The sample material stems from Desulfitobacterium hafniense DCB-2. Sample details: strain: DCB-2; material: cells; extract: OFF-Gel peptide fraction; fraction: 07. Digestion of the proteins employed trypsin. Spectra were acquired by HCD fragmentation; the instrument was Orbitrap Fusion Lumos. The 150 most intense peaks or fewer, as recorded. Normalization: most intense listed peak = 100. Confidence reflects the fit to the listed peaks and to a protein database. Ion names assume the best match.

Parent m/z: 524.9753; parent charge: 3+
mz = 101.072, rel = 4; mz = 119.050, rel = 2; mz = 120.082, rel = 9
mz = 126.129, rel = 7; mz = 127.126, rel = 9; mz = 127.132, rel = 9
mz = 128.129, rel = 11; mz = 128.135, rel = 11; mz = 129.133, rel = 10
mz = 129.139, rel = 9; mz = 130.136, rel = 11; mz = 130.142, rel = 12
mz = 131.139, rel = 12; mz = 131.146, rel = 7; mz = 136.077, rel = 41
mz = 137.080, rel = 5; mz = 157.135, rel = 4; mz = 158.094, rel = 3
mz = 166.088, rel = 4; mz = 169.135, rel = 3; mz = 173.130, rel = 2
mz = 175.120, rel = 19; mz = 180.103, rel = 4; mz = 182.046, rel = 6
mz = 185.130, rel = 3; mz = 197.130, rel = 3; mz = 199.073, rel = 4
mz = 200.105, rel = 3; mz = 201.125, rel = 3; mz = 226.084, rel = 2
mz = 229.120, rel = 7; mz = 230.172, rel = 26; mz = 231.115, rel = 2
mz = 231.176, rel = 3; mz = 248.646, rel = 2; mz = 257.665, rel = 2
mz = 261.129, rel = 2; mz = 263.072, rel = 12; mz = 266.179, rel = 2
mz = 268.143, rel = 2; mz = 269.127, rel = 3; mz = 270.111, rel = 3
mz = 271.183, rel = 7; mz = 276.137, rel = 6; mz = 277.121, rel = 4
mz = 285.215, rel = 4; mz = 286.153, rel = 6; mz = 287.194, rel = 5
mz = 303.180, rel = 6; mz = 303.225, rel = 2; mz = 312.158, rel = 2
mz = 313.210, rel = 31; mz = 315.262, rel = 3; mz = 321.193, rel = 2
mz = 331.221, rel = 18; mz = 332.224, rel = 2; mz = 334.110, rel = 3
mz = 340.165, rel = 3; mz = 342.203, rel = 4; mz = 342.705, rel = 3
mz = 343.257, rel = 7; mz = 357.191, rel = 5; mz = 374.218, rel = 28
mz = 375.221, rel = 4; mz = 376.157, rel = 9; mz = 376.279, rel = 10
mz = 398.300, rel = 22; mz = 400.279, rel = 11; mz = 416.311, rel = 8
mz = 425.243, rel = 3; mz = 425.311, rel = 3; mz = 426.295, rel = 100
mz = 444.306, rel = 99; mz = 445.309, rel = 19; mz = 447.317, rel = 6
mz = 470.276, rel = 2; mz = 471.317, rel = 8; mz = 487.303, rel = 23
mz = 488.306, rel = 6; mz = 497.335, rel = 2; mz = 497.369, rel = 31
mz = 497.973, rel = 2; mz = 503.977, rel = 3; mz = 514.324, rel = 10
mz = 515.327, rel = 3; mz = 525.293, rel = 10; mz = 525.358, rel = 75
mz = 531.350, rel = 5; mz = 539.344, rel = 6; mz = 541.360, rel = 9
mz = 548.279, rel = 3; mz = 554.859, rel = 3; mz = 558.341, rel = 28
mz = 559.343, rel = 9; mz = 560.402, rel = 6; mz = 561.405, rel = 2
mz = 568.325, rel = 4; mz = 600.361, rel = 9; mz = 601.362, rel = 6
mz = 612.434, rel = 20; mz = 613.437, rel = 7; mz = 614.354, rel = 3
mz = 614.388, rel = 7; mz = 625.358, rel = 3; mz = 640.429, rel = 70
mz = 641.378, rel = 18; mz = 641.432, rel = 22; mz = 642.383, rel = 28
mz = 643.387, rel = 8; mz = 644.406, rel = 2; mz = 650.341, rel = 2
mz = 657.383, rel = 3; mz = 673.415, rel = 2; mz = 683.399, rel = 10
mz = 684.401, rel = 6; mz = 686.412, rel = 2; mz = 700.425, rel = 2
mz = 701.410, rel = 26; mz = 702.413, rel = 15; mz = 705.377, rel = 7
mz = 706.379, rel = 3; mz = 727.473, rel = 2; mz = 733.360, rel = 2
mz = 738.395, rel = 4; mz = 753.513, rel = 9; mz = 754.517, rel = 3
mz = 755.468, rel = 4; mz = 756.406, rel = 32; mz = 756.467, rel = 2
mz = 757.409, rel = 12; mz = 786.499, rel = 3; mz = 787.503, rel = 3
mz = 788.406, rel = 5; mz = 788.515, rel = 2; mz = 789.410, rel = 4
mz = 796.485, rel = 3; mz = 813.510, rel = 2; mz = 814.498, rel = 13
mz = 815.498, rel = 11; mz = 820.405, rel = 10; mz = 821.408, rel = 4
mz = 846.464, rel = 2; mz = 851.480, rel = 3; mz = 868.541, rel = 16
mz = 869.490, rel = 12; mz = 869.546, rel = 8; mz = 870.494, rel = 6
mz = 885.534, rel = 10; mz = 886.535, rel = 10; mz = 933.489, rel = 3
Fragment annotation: {"175.120": "y1", "303.180": "y2", "374.218": "y3", "487.303": "y4", "558.341": "y5", "705.377": "y6", "820.405": "y7", "933.489": "y8", "331.221": "b1", "444.306": "b2", "541.360": "b3", "640.429": "b4", "753.513": "b5", "868.541": "b6", "158.094": "y1-NH3", "286.153": "y2-NH3", "357.191": "y3-NH3", "470.276": "y4-NH3", "641.378": "y6-CH4SO", "756.406": "y7-CH4SO", "869.490": "y8-CH4SO", "426.295": "b2-H2O", "303.225": "a1", "416.311": "a2", "612.434": "a4", "157.135": "int. AL-CO", "169.135": "int. PV-CO", "185.130": "int. AL", "197.130": "int. PV", "200.105": "int. AQ", "201.125": "int. LD-CO", "229.120": "int. LD", "263.072": "int. DM[+15.9949]", "334.110": "int. DM[+15.9949]A", "376.157": "int. LDM[+15.9949]", "425.243": "int. PVLD", "101.072": "imm(Q)", "230.172": "tag ion", "126.129": "reporter ion", "127.126": "reporter ion", "127.132": "reporter ion", "128.129": "reporter ion", "128.135": "reporter ion", "129.133": "reporter ion", "129.139": "reporter ion", "130.136": "reporter ion", "130.142": "reporter ion", "131.139": "reporter ion", "131.146": "reporter ion", "231.176": "tag ion isotope", "332.224": "b1 isotope", "375.221": "y3 isotope", "445.309": "b2 isotope", "488.306": "y4 isotope", "559.343": "y5 isotope", "613.437": "a4 isotope", "641.432": "b4 isotope", "706.379": "y6 isotope", "754.517": "b5 isotope", "757.409": "y7-CH4SO isotope", "821.408": "y7 isotope", "869.546": "b6 isotope", "870.494": "y8-CH4SO isotope"}
Best match: [+229.1629]-TLPVLDM[+15.9949]ALAQR
Probability: 0.99
PTMs: a TMT 6/10/11-plex tag on the N-terminus and oxidation on M7
Chemical formula: C66[13C]4H122N17[15N]O20S
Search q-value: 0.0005
Protein's organism: Desulfitobacterium hafniense
Cleavage: one end was not made by the enzyme
Residues whose order the peaks leave open: none